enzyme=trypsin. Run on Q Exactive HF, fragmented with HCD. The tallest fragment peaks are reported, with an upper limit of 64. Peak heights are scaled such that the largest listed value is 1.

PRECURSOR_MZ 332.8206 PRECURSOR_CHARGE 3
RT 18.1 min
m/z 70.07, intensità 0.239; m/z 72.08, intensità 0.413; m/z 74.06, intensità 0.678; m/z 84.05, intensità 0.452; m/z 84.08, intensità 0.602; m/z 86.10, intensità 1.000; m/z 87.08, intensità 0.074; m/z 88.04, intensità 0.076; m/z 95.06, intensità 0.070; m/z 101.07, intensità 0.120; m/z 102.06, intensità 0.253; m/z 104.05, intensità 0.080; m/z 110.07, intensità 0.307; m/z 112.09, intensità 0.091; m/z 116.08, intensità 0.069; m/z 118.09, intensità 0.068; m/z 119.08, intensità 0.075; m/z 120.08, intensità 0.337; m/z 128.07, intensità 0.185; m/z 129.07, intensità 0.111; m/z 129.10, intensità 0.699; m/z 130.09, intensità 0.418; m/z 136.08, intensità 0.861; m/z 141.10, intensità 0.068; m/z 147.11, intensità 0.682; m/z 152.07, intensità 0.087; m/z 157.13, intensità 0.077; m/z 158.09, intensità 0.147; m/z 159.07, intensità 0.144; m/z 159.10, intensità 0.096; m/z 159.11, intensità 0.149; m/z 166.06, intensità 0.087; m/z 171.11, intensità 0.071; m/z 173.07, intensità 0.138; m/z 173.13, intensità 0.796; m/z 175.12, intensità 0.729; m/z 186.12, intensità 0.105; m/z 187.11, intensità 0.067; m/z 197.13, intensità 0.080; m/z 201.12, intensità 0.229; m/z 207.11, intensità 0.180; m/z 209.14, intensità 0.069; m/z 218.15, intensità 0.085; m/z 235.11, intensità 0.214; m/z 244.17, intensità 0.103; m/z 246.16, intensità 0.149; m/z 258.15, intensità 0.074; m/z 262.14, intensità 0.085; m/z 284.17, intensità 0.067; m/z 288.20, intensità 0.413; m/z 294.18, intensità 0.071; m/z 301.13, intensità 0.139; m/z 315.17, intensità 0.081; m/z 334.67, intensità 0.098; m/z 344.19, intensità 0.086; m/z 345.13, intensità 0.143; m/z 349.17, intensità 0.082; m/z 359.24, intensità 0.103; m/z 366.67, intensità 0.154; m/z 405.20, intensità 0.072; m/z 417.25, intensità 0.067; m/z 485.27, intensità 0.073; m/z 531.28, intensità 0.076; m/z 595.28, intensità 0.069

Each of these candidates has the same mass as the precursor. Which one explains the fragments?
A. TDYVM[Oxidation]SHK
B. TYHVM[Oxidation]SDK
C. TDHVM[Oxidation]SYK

B
For the b and y ions, the match counts are 3 for A, 6 for B and 2 for C.

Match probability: 0.99
Matched peaks:
mz,ion
72.08,V immonium
74.06,y1(2+)
84.08,K-NH3 immonium
88.04,D immonium
104.05,M immonium
110.07,H immonium
129.10,y1-H2O
130.09,y1-NH3
136.08,Y immonium
147.11,y1
262.14,y2
334.67,y6-CH4SO(2+)
349.17,y3
366.67,y6(2+)
531.28,y5-CH4SO
595.28,y5